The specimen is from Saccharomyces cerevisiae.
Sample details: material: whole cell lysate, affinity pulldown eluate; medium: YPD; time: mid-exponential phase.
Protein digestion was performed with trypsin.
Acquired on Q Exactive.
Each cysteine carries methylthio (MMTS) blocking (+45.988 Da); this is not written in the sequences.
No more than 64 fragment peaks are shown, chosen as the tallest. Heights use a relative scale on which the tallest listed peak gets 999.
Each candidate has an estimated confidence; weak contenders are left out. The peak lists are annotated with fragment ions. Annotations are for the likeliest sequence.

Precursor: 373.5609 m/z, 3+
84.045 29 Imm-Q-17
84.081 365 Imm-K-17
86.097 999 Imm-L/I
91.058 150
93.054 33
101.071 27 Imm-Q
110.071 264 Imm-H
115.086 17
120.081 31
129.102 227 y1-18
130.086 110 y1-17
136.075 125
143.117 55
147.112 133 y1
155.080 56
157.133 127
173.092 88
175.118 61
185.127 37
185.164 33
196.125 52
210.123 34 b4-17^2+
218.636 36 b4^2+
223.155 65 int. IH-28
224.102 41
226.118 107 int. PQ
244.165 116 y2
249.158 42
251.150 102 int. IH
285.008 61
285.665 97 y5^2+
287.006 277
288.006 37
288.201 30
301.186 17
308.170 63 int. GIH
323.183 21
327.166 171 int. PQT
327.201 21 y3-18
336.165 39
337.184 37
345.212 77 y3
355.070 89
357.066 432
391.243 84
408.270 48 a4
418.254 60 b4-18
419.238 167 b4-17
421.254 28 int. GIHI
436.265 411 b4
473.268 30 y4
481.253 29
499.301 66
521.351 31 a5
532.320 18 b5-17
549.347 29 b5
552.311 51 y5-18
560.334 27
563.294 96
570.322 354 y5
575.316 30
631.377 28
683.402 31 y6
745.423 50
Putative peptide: KGIHIPQTPK [confident]
Modified residues: none
Molecular formula: C51H87N15O13
Theoretical neutral mass: 1117.6608 Da
Intensity explained: 64%
Backbone bonds with an ion: 6 of 9
Protein: Pleiotropic ABC efflux transporter of multiple drugs (PDR5, P33302)
Protein positions: 436-445
Protein's organism: Saccharomyces cerevisiae
Precursor neutral mass: 1117.661 Da
Order not shown by the fragments: K1-H4